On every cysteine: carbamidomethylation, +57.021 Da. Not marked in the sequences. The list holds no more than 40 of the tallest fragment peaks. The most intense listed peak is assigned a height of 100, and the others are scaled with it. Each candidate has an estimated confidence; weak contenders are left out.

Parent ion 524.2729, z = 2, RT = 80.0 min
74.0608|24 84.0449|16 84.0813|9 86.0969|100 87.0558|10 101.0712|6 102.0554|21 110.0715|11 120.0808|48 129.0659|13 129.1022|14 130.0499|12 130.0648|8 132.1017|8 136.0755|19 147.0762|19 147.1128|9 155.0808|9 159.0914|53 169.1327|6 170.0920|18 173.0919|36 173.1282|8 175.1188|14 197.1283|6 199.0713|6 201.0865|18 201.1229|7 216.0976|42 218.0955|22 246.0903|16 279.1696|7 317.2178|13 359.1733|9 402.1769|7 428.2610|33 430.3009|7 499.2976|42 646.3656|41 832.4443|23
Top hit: TNWFAPVGR (99%)
Modifications: none; Formula: C49H70N14O12; Mass error: +1.4 ppm; Cleavages seen: 5 of 8; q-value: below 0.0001; Species: Danio rerio; Measured neutral mass: 1046.531 Da; Order taken from the database: T1-N2, P6-G8
Assigned peaks: a1 74.0608, imm N 87.0558, imm F 120.0808, imm W 159.0914, internal-PV-CO 169.1327, y1 175.1188, internal-PV 197.1283, b2-NH3 199.0713, b2 216.0976, b3 402.1769, y4 428.2610, y5 499.2976, y6 646.3656, y7 832.4443

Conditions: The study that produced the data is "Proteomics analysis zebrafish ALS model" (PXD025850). Organism(s): Danio rerio. Recorded for this sample: material: whole larvae; time: 6 days post fertilization. Cleavage enzyme: trypsin. Spectrometer: Q Exactive.